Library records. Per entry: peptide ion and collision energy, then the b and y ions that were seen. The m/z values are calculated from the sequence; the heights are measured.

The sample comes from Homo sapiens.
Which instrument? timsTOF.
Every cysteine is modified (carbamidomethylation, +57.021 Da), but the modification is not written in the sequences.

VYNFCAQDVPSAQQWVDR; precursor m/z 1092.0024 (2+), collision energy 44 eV
290.146:41 = y2, 377.182:41 = b3, 389.214:27 = y3, 524.250:100 = b4, 575.294:52 = y4
684.281:27 = b5, 703.352:48 = y5, 883.377:28 = b7, 902.448:24 = y7, 989.480:23 = y8
998.404:54 = b8, 1086.533:44 = y9, 1097.472:37 = b9, 1185.601:16 = y10, 1300.628:16 = y11
1499.724:22 = y13

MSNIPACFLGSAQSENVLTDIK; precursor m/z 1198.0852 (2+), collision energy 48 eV
446.207:48 = b4, 476.271:100 = y4, 614.297:94 = b6, 1018.542:41 = y9, 1034.480:49 = b9
1249.570:92 = b12, 1361.691:56 = y13

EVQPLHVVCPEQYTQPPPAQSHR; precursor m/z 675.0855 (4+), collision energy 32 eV
357.177:56 = b3, 396.709:52 = y7^2+, 399.210:32 = y3, 445.236:67 = y8^2+, 598.306:51 = y5
695.358:86 = y6, 792.411:28 = y7, 889.464:100 = y8, 902.509:58 = b8, 1017.522:52 = y9
1062.540:48 = b9

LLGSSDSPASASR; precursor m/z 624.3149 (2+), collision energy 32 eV
227.175:35 = b2, 284.197:40 = b3, 333.188:75 = y3, 420.220:58 = y4, 458.261:34 = b5
491.257:52 = y5, 573.288:59 = b6, 588.310:31 = y6, 660.320:36 = b7, 675.342:86 = y7
790.369:44 = y8, 828.410:31 = b9, 877.401:43 = y9, 964.433:34 = y10, 986.479:36 = b11
1021.454:100 = y11, 1134.539:36 = y12

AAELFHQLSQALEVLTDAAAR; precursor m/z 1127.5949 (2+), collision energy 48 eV
385.208:50 = b4, 388.230:29 = y4, 532.277:67 = b5, 604.305:72 = y6, 669.336:100 = b6
717.389:65 = y7, 797.394:63 = b7, 816.457:34 = y8, 910.478:45 = b8, 1125.569:23 = b10
1129.621:52 = y11, 1344.712:55 = y13, 1457.796:44 = y14

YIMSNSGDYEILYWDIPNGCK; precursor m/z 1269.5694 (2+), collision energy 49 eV
478.208:49 = y4, 575.261:49 = y5, 688.345:26 = y6, 696.302:64 = b6, 803.372:39 = y7
868.351:100 = b8, 989.451:44 = y8, 1031.414:96 = b9, 1152.514:56 = y9, 1160.456:42 = b10
1265.598:45 = y10, 1386.625:23 = b12

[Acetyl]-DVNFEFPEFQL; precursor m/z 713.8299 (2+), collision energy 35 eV
257.113:20 = b2, 260.160:11 = y2, 371.156:100 = b3, 518.225:92 = b4, 536.271:56 = y4
633.324:37 = y5, 647.267:90 = b5, 780.393:28 = y6, 794.336:51 = b6, 909.435:37 = y7

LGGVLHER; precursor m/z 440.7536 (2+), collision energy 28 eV
228.134:14 = b3, 304.162:19 = y2, 441.220:53 = y3, 554.305:44 = y4, 577.346:14 = b6
653.373:41 = y5, 710.394:75 = y6, 767.416:100 = y7

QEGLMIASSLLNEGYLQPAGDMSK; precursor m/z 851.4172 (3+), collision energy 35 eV
258.108:31 = b2, 353.165:29 = y7^2+, 365.185:33 = y3, 480.212:27 = y4, 537.234:25 = y5
555.268:19 = y10^2+, 559.254:15 = b5, 583.779:21 = y11^2+, 608.271:22 = y6, 648.300:28 = y12^2+
672.339:19 = b6, 705.322:85 = y13^2+, 705.324:100 = y7, 743.376:13 = b7, 818.406:11 = y15^2+
830.408:8 = b8, 833.382:33 = y8, 861.922:25 = y16^2+, 917.440:29 = b9, 940.957:31 = y18^2+
946.466:34 = y9, 997.499:17 = y19^2+, 1030.524:19 = b10, 1109.530:10 = y10, 1119.561:17 = y21^2+
1143.608:18 = b11, 1166.551:12 = y11, 1257.651:8 = b12, 1295.594:13 = y12, 1386.693:8 = b13
1409.637:19 = y13, 1443.715:8 = b14, 1606.778:13 = b15

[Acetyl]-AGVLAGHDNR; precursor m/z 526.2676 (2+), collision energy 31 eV
270.145:35 = b3, 289.162:31 = y2, 383.229:50 = b4, 404.189:24 = y3, 454.266:15 = b5
511.287:28 = b6, 541.248:21 = y4, 598.269:46 = y5, 648.346:14 = b7, 669.306:100 = y6
763.373:48 = b8, 782.390:82 = y7, 881.459:19 = y8, 938.480:16 = y9

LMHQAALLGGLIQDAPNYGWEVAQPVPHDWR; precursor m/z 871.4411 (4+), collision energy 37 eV
245.132:34 = b2, 361.198:24 = y2, 382.191:29 = b3, 468.260:22 = b9^2+, 476.225:52 = y3
496.771:32 = b10^2+, 510.249:47 = b4, 517.762:39 = y8^2+, 553.281:29 = y9^2+, 553.313:100 = b11^2+
581.286:30 = b5, 609.855:39 = b12^2+, 613.284:10 = y4, 652.324:27 = b6, 673.884:40 = b13^2+
710.337:68 = y5, 731.398:38 = b14^2+, 760.376:57 = y12^2+, 765.408:77 = b7, 766.916:15 = b15^2+
788.886:33 = y13^2+, 809.405:34 = y6, 870.418:47 = y14^2+, 872.464:76 = b17^2+, 878.492:54 = b8
906.458:44 = y7, 935.513:26 = b9, 953.996:33 = b18^2+, 975.966:54 = y16^2+, 982.507:42 = b19^2+
992.535:65 = b10, 1011.484:72 = y17^2+, 1034.517:33 = y8, 1068.998:30 = y18^2+, 1105.554:9 = y9
1105.619:41 = b11, 1133.027:48 = y19^2+, 1189.569:22 = y20^2+, 1189.602:20 = b22^2+, 1204.622:24 = y10
1218.703:10 = b12, 1274.622:19 = y22^2+, 1303.133:13 = y23^2+, 1435.737:8 = b27^2+, 1451.735:15 = y26^2+
1532.825:18 = b15

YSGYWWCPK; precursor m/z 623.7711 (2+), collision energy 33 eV
251.103:63 = b2, 404.196:100 = y3, 590.276:47 = y4, 657.267:32 = b5, 776.355:48 = y5
843.346:36 = b6, 939.418:27 = y6, 996.440:66 = y7, 1083.472:36 = y8

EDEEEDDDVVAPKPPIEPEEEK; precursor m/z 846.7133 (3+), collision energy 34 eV
245.077:72 = b2, 374.119:17 = b3, 503.162:24 = b4, 534.266:41 = y9^2+, 632.205:32 = b5
646.840:54 = y11^2+, 682.359:100 = y12^2+, 731.893:60 = y13^2+, 781.427:65 = y14^2+, 838.941:85 = y15^2+
873.420:49 = y7, 896.454:44 = y16^2+, 953.968:35 = y17^2+, 977.285:13 = b8, 1018.489:69 = y18^2+
1067.526:17 = y9, 1076.354:37 = b9, 1083.010:41 = y19^2+, 1147.531:29 = y20^2+, 1175.422:26 = b10
1246.459:28 = b11

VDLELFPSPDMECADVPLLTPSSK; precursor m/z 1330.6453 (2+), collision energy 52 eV
418.230:100 = y4, 519.277:65 = y5, 570.313:54 = b5, 717.382:44 = b6, 842.498:80 = y8
901.467:32 = b8, 941.567:69 = y9, 998.519:35 = b9